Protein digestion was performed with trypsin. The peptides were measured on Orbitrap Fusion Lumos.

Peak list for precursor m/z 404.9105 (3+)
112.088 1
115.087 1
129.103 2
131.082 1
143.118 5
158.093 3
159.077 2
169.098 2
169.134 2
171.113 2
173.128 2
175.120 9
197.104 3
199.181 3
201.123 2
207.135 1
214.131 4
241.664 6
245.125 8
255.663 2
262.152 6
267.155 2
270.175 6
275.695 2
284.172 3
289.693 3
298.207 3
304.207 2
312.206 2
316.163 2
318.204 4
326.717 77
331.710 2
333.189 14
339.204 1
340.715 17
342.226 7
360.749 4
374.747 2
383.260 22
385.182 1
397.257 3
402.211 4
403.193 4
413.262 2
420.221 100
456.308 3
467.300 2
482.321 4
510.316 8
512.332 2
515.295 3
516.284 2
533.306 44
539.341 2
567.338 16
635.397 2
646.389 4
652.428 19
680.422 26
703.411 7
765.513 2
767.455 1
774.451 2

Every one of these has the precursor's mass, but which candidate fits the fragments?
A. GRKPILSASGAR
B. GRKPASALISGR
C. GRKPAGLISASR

It is C, GRKPAGLISASR. Totals of matched b and y ions: 4 for A, 7 for B and 18 for C.

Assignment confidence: confident
Ion assignments: 175.12 = y1+, 262.15 = y2+, 333.19 = y3+, 420.22 = y4+, 533.31 = y5+, 267.16 = y5++, 646.39 = y6+, 703.41 = y7+, 774.45 = y8+, 214.13 = b2+, 342.23 = b3+, 510.32 = b5+, 255.66 = b5++, 567.34 = b6+, 284.17 = b6++, 680.42 = b7+, 340.72 = b7++, 397.26 = b8++, 158.09 = y1-NH3+, 245.13 = y2-NH3+, 316.16 = y3-NH3+, 402.21 = y4-H2O+, 403.19 = y4-NH3+, 515.30 = y5-H2O+, 516.28 = y5-NH3+, 197.10 = b2-NH3+, 331.71 = b7-H2O++, 482.32 = a5+, 539.34 = a6+, 652.43 = a7+, 131.08 = internal SA-CO, 143.12 = internal GL-CO, 159.08 = internal SA, 169.10 = internal PA, 171.11 = internal GL, 173.13 = internal IS-CO, 201.12 = internal IS, 339.20 = internal PAGL, 112.09 = imm(R-NH3)